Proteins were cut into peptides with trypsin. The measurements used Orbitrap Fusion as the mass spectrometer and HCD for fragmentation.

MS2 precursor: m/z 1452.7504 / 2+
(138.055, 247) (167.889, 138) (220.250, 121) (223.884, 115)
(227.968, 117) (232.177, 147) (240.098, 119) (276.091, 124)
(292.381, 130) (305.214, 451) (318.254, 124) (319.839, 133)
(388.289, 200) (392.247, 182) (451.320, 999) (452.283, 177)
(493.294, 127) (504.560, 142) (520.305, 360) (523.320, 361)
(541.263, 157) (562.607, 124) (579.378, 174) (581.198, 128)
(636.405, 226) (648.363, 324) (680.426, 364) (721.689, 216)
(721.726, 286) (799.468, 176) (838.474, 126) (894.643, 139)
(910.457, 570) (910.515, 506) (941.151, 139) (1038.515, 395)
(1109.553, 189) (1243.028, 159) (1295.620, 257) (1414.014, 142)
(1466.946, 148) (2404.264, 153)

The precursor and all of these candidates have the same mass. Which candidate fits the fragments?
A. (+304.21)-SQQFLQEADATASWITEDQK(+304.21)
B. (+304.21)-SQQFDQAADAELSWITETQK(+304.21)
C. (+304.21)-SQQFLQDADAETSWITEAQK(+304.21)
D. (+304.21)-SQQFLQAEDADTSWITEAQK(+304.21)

Best fit: B
Tally of matched b and y ions: 5 for A, 11 for B, 5 for C and 5 for D.

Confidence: very high, 99%
Marked peaks:
305.214  cleaved tag
392.247  b1
451.320  y1
520.305  b2
579.378  y2
648.363  b3
680.426  y3
910.457  b5
910.515  y5
1038.515  b6
1109.553  b7
1295.620  b9